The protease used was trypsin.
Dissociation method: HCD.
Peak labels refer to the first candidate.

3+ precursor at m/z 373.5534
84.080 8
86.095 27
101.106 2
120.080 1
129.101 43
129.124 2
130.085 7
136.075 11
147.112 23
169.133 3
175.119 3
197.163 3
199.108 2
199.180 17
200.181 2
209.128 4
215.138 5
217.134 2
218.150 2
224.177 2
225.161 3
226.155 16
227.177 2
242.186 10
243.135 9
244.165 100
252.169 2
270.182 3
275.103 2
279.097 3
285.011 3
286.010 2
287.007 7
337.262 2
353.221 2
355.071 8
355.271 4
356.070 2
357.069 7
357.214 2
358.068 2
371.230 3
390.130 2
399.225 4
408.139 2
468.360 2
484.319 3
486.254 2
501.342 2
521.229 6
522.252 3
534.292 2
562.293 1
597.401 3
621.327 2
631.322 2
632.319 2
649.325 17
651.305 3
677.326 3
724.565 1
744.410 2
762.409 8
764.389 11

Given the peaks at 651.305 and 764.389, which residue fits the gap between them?
A gap of 113.084 fits leucine or isoleucine (L/I), residue mass 113.084.

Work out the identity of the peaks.
147.112 y1, 244.165 y2, 522.252 y4, 651.305 y5, 764.389 y6, 227.177 b2, 355.271 b3, 468.360 b4, 597.401 b5, 130.085 y1-NH3, 226.155 y2-H2O, 337.262 b3-H2O, 169.133 b3-H2O^2+, 199.180 a2, 215.138 internal LE-CO, 242.186 internal LK, 243.135 internal LE, 353.221 internal KLE-H2O, 371.230 internal KLE, 484.319 internal LKLE, 521.229 internal LEYD, 86.095 imm. L/I, 136.075 imm. Y

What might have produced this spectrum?
LLKLEYDPK (secure)

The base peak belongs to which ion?
At m/z 244.165: y2, corresponding to the last 2 residues (PK), charge 1+.

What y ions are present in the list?
y1, y2, y4, y5 and y6.

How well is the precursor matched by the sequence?
Computed m/z 373.5534, giving +0.1 ppm error.

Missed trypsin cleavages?
1: after K3.